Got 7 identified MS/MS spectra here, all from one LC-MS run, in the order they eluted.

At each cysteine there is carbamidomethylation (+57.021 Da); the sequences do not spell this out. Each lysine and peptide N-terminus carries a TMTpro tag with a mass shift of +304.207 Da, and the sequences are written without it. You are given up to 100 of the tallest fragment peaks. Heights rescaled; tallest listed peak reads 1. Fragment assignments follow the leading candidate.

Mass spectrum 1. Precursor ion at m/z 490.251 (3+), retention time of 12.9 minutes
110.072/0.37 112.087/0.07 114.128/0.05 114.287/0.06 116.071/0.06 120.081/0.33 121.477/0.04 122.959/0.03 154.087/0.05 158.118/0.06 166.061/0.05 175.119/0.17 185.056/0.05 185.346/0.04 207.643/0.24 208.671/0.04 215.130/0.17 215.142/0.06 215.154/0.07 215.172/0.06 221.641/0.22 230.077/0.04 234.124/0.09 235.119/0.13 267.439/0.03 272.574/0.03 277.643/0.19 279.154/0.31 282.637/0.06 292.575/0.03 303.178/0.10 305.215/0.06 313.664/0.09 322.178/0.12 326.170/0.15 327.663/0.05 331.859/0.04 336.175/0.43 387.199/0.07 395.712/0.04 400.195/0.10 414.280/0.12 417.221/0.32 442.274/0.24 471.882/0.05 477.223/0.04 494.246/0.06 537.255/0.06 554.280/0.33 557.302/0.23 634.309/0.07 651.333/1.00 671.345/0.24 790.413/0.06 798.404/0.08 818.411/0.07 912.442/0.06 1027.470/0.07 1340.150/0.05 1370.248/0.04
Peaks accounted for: 175.119 = y1 | 303.178 = y2 | 417.221 = y3 | 554.280 = y4 | 277.643 = y4²⁺ | 651.333 = y5 | 326.170 = y5²⁺ | 798.404 = y6 | 912.442 = y7 | 1027.470 = y8 | 442.274 = b1 | 221.641 = b1²⁺ | 557.302 = b2 | 279.154 = b2²⁺ | 671.345 = b3 | 336.175 = b3²⁺ | 818.411 = b4 | 400.195 = y3-NH3 | 537.255 = y4-NH3 | 634.309 = y5-NH3 | 327.663 = b3-NH3²⁺ | 414.280 = a1 | 790.413 = a4 | 230.077 = internal-DN | 235.119 = internal-PH | 477.223 = internal-PHNQ | 110.072 = imm. H | 112.087 = imm. R-NH3 | 120.081 = imm. F | 305.215 = cleaved tag
Shortlist:
1. HDNFPHNQR	99%
Formula: C57[13C]7H94N20[15N]2O18
Theoretical neutral mass: 1467.7292 Da
Bond coverage: 8 of 8
Measured neutral mass: 1467.731 Da

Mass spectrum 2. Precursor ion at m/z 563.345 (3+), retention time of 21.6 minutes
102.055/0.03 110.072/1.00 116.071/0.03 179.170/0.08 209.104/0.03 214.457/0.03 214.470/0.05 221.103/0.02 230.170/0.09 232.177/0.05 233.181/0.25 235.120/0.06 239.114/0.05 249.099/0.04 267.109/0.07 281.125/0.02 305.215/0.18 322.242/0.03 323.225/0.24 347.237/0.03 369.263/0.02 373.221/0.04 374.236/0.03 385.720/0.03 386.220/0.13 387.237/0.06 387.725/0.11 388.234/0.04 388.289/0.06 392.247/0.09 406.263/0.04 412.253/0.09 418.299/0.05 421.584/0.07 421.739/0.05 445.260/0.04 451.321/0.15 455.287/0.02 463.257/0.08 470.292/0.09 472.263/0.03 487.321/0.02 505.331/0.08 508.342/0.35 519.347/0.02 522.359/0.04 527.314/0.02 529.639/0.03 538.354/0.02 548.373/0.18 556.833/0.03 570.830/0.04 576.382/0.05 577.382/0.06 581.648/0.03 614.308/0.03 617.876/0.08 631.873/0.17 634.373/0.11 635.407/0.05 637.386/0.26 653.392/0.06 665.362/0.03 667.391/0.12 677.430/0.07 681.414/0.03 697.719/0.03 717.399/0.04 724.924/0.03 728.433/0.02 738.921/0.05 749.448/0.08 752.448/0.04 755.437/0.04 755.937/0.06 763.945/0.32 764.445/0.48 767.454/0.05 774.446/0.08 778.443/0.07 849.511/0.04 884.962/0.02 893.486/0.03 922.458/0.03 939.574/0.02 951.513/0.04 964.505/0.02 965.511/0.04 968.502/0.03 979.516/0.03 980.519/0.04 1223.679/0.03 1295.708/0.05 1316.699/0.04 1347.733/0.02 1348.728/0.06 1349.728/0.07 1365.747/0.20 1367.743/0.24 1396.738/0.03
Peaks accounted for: 451.321 = y1 | 548.373 = y2 | 635.407 = y3 | 749.448 = y4 | 951.513 = y6 | 369.263 = b1²⁺ | 939.574 = b3 | 470.292 = b3²⁺ | 527.314 = b4²⁺ | 570.830 = b5²⁺ | 305.215 = cleaved tag
Shortlist:
1. KSDNSPK	90%
Formula: C55[13C]21H129N13[15N]6O22
Theoretical neutral mass: 1687.0086 Da
Bond coverage: 5 of 6
Measured neutral mass: 1687.013 Da

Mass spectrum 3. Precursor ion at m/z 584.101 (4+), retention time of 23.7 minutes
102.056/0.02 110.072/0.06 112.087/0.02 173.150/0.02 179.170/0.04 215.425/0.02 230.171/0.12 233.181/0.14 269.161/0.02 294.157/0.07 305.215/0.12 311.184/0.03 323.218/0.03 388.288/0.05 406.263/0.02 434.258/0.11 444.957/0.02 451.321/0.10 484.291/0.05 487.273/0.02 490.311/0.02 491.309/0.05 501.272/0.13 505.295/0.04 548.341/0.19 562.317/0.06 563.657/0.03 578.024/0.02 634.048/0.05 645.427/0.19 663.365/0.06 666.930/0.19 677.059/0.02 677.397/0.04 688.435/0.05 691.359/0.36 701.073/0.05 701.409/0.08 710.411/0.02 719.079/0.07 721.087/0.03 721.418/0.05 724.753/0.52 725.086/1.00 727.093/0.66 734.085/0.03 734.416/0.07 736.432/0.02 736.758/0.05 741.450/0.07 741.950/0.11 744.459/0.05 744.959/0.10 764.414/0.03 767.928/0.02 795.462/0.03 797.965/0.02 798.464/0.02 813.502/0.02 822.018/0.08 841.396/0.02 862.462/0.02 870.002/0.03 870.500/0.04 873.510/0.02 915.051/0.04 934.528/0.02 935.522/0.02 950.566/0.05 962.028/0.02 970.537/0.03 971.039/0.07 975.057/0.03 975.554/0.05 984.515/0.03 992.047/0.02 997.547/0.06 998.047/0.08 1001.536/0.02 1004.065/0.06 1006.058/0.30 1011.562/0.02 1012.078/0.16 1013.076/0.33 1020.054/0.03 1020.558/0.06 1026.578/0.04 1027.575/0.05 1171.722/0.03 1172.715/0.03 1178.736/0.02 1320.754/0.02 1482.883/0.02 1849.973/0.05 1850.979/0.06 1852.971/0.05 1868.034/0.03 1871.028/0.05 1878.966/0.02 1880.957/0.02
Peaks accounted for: 451.321 = y1 | 645.427 = y3 | 323.218 = y3²⁺ | 666.930 = y7²⁺ | 444.957 = y7³⁺ | 822.018 = y10²⁺ | 915.051 = y12²⁺ | 950.566 = y13²⁺ | 634.048 = y13³⁺ | 434.258 = b1 | 505.295 = b2 | 562.317 = b3 | 691.359 = b4 | 1001.536 = b7 | 501.272 = b7²⁺ | 563.657 = b11³⁺ | 813.502 = y10-NH3²⁺ | 984.515 = b7-NH3 | 406.263 = a1 | 663.365 = a4 | 311.184 = internal-PGR | 688.435 = internal-PGTK | 102.056 = imm. E | 112.087 = imm. R-NH3 | 305.215 = cleaved tag
Shortlist:
1. EAGEPGRPGTKPPK	99%
Formula: C85[13C]21H176N22[15N]6O29
Theoretical neutral mass: 2332.3685 Da
Bond coverage: 7 of 13
Measured neutral mass: 2332.375 Da

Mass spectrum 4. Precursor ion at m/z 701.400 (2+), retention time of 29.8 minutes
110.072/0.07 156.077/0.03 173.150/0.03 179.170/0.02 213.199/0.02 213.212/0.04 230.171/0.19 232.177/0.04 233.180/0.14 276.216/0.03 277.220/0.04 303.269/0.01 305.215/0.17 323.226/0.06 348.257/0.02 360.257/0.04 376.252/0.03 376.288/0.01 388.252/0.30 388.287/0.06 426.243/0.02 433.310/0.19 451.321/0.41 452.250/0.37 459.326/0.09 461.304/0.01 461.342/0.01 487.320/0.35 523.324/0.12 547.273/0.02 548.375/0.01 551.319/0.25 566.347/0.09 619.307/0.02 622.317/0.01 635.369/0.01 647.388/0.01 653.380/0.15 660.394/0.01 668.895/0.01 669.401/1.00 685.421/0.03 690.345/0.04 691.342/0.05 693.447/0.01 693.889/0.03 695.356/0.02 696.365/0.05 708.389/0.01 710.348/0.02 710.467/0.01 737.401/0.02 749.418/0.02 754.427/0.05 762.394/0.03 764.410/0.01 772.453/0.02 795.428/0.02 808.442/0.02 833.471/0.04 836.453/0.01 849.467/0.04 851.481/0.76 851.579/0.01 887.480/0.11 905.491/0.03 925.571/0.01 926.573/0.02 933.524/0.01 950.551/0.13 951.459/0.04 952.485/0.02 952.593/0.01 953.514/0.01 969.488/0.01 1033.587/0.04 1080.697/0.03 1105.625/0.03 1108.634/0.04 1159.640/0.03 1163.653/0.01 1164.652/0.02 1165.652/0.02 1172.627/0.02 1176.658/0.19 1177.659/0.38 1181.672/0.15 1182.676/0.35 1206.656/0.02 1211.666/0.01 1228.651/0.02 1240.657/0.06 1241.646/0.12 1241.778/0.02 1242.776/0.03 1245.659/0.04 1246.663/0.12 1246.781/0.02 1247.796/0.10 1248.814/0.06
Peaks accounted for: 451.321 = y1 | 566.347 = y2 | 653.380 = y3 | 754.427 = y4 | 851.481 = y5 | 426.243 = y5²⁺ | 950.551 = y6 | 452.250 = b1 | 551.319 = b2 | 749.418 = b4 | 836.453 = b5 | 433.310 = y1-H2O | 635.369 = y3-H2O | 737.401 = y4-NH3 | 833.471 = y5-H2O | 933.524 = y6-NH3 | 487.320 = b2-CH4SO | 685.421 = b4-CH4SO | 772.453 = b5-CH4SO | 887.480 = b6-CH4SO | 523.324 = a2 | 669.401 = precursor-CH4SO²⁺ | 305.215 = cleaved tag
Shortlist:
1. M(+15.99)VPTSDK	99%
Formula: C48[13C]14H106N10[15N]4O19S
Theoretical neutral mass: 1400.7830 Da
Bond coverage: 6 of 6
Measured neutral mass: 1400.785 Da

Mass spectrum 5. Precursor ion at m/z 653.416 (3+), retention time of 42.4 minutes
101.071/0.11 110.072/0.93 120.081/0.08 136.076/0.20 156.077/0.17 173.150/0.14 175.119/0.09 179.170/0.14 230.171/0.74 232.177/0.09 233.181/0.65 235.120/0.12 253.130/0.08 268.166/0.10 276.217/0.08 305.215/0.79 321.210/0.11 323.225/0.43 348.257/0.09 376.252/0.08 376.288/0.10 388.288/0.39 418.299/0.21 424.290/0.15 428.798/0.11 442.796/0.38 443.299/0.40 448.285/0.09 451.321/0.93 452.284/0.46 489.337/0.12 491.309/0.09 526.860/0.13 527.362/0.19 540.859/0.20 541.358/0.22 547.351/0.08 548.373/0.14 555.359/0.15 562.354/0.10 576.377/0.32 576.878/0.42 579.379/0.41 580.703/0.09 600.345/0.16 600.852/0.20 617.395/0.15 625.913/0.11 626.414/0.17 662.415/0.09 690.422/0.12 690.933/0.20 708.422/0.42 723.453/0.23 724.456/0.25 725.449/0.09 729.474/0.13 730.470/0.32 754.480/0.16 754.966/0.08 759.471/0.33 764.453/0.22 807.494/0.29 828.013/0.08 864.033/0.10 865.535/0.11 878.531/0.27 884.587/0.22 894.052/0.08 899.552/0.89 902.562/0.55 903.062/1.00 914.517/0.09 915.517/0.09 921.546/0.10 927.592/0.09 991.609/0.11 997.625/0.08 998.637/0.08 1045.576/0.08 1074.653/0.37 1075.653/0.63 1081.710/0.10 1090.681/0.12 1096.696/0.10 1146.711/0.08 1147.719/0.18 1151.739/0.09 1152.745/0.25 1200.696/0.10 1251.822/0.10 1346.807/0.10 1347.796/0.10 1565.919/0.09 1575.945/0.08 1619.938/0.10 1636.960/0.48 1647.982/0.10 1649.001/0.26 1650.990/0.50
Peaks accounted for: 451.321 = y1 | 579.379 = y2 | 708.422 = y3 | 807.494 = y4 | 878.531 = y5 | 1074.653 = y7 | 452.284 = b1 | 884.587 = b2 | 442.796 = b2²⁺ | 540.859 = b4²⁺ | 1151.739 = b5 | 576.377 = b5²⁺ | 625.913 = b6²⁺ | 562.354 = y2-NH3 | 617.395 = b6-NH3²⁺ | 424.290 = a1 | 268.166 = internal-PVA | 101.071 = imm. Q | 120.081 = imm. F | 305.215 = cleaved tag | 443.299 = b2²⁺ isotope | 541.358 = b4²⁺ isotope | 576.878 = b5²⁺ isotope | 626.414 = b6²⁺ isotope
Shortlist:
1. FKPVAVEQK	99%
Formula: C73[13C]21H155N15[15N]6O22
Theoretical neutral mass: 1957.2182 Da
Bond coverage: 7 of 8
Measured neutral mass: 1957.226 Da

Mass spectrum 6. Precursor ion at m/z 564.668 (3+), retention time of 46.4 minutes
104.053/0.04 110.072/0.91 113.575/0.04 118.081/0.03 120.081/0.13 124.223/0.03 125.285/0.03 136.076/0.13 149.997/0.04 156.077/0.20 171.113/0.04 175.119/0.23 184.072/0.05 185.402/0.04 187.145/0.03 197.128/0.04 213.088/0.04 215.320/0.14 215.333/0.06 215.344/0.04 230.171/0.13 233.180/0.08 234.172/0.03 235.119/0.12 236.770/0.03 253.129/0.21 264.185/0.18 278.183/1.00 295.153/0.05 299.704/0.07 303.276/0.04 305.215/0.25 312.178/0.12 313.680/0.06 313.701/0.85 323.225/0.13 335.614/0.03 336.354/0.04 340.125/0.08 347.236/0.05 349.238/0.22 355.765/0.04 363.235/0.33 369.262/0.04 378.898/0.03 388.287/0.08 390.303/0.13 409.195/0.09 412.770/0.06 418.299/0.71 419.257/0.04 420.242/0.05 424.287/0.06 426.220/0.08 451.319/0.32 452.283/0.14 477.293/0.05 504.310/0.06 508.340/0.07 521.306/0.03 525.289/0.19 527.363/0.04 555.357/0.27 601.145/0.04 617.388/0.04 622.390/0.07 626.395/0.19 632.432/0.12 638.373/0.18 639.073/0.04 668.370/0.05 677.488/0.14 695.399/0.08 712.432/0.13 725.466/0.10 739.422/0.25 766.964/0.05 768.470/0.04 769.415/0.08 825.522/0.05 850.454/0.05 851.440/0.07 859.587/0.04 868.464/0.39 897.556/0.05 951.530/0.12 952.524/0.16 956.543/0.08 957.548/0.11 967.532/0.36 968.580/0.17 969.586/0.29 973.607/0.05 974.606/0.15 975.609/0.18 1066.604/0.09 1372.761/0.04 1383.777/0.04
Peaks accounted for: 175.119 = y1 | 312.178 = y2 | 426.220 = y3 | 525.289 = y4 | 638.373 = y5 | 739.422 = y6 | 868.464 = y7 | 967.532 = y8 | 1066.604 = y9 | 418.299 = b1 | 555.357 = b2 | 278.183 = b2²⁺ | 626.395 = b3 | 313.701 = b3²⁺ | 725.466 = b4 | 363.235 = b4²⁺ | 412.770 = b5²⁺ | 477.293 = b6²⁺ | 295.153 = y2-NH3 | 409.195 = y3-NH3 | 850.454 = y7-H2O | 851.440 = y7-NH3 | 390.303 = a1 | 527.363 = a2 | 171.113 = internal-AV | 110.072 = imm. H | 305.215 = cleaved tag
Shortlist:
1. LHAVVETLVNHR	99%
Formula: C69[13C]7H127N21[15N]2O20
Theoretical neutral mass: 1690.9803 Da
Bond coverage: 11 of 11
Measured neutral mass: 1690.982 Da

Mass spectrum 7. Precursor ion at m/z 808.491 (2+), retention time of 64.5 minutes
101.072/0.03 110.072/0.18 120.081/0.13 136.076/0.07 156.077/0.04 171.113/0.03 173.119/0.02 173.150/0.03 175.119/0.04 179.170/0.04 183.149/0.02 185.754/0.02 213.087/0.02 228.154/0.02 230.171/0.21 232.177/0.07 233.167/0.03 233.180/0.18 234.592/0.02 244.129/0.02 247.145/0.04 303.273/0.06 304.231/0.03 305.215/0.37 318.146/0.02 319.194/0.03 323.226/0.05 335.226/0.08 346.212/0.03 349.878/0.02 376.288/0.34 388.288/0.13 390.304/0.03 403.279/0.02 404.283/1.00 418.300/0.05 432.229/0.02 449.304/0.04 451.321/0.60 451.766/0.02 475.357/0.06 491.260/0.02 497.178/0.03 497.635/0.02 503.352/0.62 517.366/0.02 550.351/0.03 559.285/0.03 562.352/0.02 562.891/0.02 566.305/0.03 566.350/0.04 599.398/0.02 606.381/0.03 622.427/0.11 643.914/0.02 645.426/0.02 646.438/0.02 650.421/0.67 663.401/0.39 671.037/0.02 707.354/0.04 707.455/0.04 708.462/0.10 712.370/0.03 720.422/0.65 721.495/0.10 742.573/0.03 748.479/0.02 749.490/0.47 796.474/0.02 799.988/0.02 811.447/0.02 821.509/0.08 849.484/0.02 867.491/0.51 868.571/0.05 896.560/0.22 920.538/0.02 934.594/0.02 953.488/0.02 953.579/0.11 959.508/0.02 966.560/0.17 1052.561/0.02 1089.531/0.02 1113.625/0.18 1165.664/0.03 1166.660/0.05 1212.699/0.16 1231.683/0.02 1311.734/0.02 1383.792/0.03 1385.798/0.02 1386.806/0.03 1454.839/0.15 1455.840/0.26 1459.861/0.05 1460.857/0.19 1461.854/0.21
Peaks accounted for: 451.321 = y1 | 566.350 = y2 | 663.401 = y3 | 720.422 = y4 | 867.491 = y5 | 966.560 = y6 | 1113.625 = y7 | 1212.699 = y8 | 404.283 = b1 | 503.352 = b2 | 650.421 = b3 | 749.490 = b4 | 896.560 = b5 | 953.579 = b6 | 1165.664 = b8 | 849.484 = y5-H2O | 376.288 = a1 | 475.357 = a2 | 622.427 = a3 | 721.495 = a4 | 213.087 = internal-PD | 247.145 = internal-VF | 346.212 = internal-VFV | 120.081 = imm. F | 305.215 = cleaved tag
Shortlist:
1. VVFVFGPDK	99%
Formula: C66[13C]14H124N12[15N]4O18
Theoretical neutral mass: 1614.9631 Da
Bond coverage: 8 of 8
Measured neutral mass: 1614.967 Da

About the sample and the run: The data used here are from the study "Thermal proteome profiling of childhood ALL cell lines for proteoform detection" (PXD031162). The sample was prepared from Homo sapiens. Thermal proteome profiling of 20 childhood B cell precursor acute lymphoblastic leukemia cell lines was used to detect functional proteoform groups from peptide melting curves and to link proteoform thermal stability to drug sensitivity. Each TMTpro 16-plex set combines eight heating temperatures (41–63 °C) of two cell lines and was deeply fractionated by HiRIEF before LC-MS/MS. Recorded for this sample: material: cells; health: childhood B cell precursor acute lymphoblastic leukemia; extract: soluble protein after heat treatment; fraction: 55. The peptides result from digestion with trypsin. The instrument was Q Exactive HF, and the fragmentation method was HCD.